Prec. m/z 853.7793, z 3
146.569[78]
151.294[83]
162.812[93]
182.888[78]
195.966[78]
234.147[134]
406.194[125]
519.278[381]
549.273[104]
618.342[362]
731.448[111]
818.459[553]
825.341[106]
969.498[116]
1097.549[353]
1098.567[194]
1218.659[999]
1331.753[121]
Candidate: VADKPLTEDQMIGETLSIVLGDSK, high, 90%
Calculated mass: 2558.3149 Da
Precursor error: +0.4 ppm
Explained intensity: 80%
Source protein: Uncharacterized protein LOC113496851 (LOC113496851, A0A7E5VUK0)
Protein's organism: Trichoplusia ni
Measured neutral mass: 2558.316 Da
Stretches of unproven order: V1-D9, G13-L16, S17-I18, G21-D22, S23-K24
Annotation: 234.147 -> y2, 406.194 -> y4, 519.278 -> y5, 549.273 -> b10 2+, 618.342 -> y6, 818.459 -> y8, 969.498 -> b9, 1097.549 -> b10, 1218.659 -> y12, 1331.753 -> y13

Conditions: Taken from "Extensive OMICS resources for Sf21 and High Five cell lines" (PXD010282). Organisms in this study: Spodoptera frugiperda and Trichoplusia ni. The proteins had been digested by trypsin. Multiply charged fragments may be listed at their singly charged m/z, since the data were charge-deconvoluted.